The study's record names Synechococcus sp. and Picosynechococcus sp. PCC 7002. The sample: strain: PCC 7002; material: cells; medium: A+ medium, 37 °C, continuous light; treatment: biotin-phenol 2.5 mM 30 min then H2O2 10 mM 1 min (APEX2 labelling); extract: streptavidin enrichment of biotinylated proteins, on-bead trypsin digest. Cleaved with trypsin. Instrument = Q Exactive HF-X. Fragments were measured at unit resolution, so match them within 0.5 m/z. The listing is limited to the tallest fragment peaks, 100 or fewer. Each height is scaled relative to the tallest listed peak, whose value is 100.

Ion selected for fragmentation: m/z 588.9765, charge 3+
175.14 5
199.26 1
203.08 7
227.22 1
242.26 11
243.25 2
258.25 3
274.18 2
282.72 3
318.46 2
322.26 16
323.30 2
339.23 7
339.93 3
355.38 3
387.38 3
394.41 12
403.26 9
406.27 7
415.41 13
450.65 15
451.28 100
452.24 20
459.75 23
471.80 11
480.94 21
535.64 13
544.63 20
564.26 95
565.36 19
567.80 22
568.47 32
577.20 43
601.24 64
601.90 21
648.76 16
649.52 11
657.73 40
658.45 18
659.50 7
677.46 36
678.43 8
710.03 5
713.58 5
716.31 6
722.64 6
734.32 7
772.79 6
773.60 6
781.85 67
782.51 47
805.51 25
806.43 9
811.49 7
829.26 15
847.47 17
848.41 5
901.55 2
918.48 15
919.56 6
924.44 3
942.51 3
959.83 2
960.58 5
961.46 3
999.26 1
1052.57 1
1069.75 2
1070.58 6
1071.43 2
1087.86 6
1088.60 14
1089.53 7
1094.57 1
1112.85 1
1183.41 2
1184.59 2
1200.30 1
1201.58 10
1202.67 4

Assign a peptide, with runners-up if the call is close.
TTGSTGQTILQLLEM(ox)R (confidence 99%)

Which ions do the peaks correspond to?
b2 at 203.08, b3-H2O at 242.26, y4²⁺ at 282.72, y2 at 322.26, y5²⁺ at 339.23, y6²⁺ at 403.26, b9-H2O²⁺ at 415.41, y3 at 451.28, y3 isotope at 452.24, y7²⁺ at 459.75, b10-H2O²⁺ at 471.80, b10²⁺ at 480.94, y4 at 564.26, y4 isotope at 565.36, b12²⁺ at 601.24, b13²⁺ at 657.73, y5 at 677.46, y5 isotope at 678.43, y12²⁺ at 710.03, b14-H2O²⁺ at 713.58, b14²⁺ at 722.64, b8 at 734.32, y14²⁺ at 781.85, y6 at 805.51, y6 isotope at 806.43, b9 at 847.47, b9 isotope at 848.41, y7 at 918.48, y7 isotope at 919.56, b10-H2O at 942.51, b10 at 960.58, b10 isotope at 961.46, b11-H2O at 1070.58, b11-H2O isotope at 1071.43, b11 at 1088.60, b11 isotope at 1089.53, b12 at 1201.58, b12 isotope at 1202.67

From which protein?
Small ribosomal subunit protein uS4 (rpsD, B1XI84, Picosynechococcus sp.), residues 76 to 91.